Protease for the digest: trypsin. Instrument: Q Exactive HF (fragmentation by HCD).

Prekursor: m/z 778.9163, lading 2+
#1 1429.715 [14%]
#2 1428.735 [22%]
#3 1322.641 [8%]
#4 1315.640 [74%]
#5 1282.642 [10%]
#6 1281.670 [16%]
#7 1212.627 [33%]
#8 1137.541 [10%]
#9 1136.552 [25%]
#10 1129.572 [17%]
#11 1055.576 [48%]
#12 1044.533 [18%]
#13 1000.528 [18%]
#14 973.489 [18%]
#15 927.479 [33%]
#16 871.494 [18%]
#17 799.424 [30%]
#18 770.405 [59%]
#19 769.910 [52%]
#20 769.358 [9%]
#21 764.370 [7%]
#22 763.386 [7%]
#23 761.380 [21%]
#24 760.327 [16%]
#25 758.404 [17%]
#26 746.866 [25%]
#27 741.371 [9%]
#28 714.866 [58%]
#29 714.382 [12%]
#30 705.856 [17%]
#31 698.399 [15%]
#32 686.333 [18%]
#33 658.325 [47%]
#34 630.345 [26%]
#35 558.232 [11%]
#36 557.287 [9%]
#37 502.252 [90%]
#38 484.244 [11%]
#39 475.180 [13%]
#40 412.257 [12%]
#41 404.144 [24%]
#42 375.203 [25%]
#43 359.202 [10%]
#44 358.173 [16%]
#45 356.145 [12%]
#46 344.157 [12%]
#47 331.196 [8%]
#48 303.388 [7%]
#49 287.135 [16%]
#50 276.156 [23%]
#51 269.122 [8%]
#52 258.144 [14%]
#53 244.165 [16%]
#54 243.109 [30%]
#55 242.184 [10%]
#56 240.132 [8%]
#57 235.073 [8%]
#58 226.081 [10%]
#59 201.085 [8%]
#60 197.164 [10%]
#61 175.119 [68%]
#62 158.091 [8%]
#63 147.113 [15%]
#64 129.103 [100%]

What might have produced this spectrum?
KIGEEEIQKPEEK
P(correct): 0.99

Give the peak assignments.
m/z 129.10: y1-H2O
m/z 502.25: y4
m/z 1315.64: y11
m/z 770.41: precursor-NH3++
m/z 714.87: y12++
m/z 769.91: precursor-H2O++
m/z 1055.58: b9
m/z 658.33: y11++
m/z 927.48: b8
m/z 799.42: b7
m/z 630.35: y5
m/z 276.16: y2
m/z 1428.74: y12
m/z 1000.53: y8
m/z 686.33: b6
m/z 871.49: y7
m/z 1129.57: y9
m/z 705.86: b12++
m/z 758.40: y6
m/z 1281.67: b11
m/z 147.11: y1
m/z 258.14: y2-H2O
m/z 356.15: internal PEE
m/z 484.24: y4-H2O
m/z 242.18: b2
m/z 741.37: y6-NH3
m/z 557.29: b5